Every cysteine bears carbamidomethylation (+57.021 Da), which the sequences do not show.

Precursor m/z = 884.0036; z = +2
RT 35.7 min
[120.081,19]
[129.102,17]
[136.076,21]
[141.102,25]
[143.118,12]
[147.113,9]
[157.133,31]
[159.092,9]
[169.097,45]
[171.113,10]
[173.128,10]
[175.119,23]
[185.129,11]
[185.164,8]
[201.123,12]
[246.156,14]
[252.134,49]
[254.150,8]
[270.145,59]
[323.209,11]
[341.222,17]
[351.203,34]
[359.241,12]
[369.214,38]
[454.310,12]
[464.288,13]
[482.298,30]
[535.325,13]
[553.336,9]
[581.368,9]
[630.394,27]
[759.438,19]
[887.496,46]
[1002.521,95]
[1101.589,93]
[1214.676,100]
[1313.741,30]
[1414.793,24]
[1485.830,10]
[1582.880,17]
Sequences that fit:
1. AIPATVLVDQQ(deam)GTIIAR (probable)
Elemental formula: C78H135N21O25
Monoisotopic mass: 1765.9938 Da
Mass error: -0.7 ppm
Intensity explained: 81%
Bond coverage: 13 of 16
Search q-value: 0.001
Measured neutral mass: 1765.993 Da
Order not shown by the fragments: A1-I2, G12-I14
Peak annotations:
175.119 y1
246.156 y2
359.241 y3
630.394 y6
759.438 y7
887.496 y8
1002.521 y9
1101.589 y10
1214.676 y11
1313.741 y12
1414.793 y13
1485.830 y14
1582.880 y15
185.129 b2
553.336 b6
535.325 b6-H2O
157.133 a2
141.102 int PA-CO
169.097 int PA
173.128 int TV-CO
201.123 int TV
252.134 int PAT-H2O
270.145 int PAT
369.214 int PATV
482.298 int PATVL
581.368 int PATVLV

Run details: Protein digestion was performed with trypsin. Data were collected with HCD fragmentation on Q Exactive HF.